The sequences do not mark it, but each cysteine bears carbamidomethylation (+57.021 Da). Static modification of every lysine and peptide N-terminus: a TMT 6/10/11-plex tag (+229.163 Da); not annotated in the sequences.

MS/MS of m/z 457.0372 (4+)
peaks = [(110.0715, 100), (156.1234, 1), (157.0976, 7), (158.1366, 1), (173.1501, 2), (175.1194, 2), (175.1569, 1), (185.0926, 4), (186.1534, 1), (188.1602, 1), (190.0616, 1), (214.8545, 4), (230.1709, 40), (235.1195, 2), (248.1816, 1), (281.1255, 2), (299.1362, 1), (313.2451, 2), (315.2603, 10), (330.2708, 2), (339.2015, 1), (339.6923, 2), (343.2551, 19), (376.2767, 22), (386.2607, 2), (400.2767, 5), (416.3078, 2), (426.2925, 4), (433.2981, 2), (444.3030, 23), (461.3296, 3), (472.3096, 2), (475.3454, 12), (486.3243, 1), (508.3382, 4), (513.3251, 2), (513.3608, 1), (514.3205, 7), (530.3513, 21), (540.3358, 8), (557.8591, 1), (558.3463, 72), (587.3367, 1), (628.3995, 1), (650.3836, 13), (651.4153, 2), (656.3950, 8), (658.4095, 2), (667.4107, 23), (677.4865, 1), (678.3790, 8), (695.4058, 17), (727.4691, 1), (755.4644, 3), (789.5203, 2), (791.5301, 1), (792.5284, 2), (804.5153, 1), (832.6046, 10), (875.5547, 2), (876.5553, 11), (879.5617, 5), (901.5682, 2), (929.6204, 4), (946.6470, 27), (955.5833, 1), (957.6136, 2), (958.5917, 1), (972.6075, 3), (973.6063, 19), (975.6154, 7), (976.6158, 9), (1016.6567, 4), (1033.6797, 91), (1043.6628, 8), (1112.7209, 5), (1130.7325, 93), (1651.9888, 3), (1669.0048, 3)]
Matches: {"ITNHPSNKVK": 0.99}
Modified residues: only the fixed ones; Molecular formula: C73[13C]12H144N19[15N]3O21; Calculated monoisotopic mass: 1824.1190 Da; Source protein: Methyl-CpG-binding domain protein 3 (MBD3, O95983); Position in protein: 115-124; Observed mass: 1824.120 Da; Residues whose order the peaks leave open: none
Peak assignments: 110.0715 = imm. H | 157.0976 = internal-PS-CO | 185.0926 = internal-PS | 230.1709 = cleaved tag | 235.1195 = internal-HP | 281.1255 = internal-PSN-H2O | 299.1362 = internal-PSN | 315.2603 = a1 | 339.2015 = b4-H2O^2 | 339.6923 = b4-NH3^2 | 343.2551 = b1 | 376.2767 = y1 | 416.3078 = a2 | 426.2925 = b2-H2O | 444.3030 = b2 | 472.3096 = internal-NK | 475.3454 = y2 | 508.3382 = y5-H2O^2 | 530.3513 = a3 | 540.3358 = b3-H2O | 558.3463 = b3 | 656.3950 = internal-PSNK | 658.4095 = internal-SNKV | 667.4107 = a4 | 678.3790 = b4-NH3 | 695.4058 = b4 | 755.4644 = internal-PSNKV | 832.6046 = y3 | 929.6204 = y4-NH3 | 946.6470 = y4 | 1016.6567 = y5-NH3 | 1033.6797 = y5 | 1112.7209 = y6-H2O | 1130.7325 = y6

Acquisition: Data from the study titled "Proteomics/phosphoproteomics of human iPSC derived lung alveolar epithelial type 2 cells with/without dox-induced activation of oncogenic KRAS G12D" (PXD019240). Taxon: Homo sapiens. The sample: strain: iPSC line with NKX2-1 GFP and SFTPC tdTomato reporters; material: iPSC-derived alveolar epithelial type 2 cells; genotype: doxycycline-inducible KRAS G12D in AAVS1; extract: whole proteome; tmt mix: doxycycline vs vehicle. Proteolysis: trypsin. The peptides were measured on Q Exactive HF-X. The peak lists were processed by MaxQuant, which moves fragments of known charge to their 1+ m/z.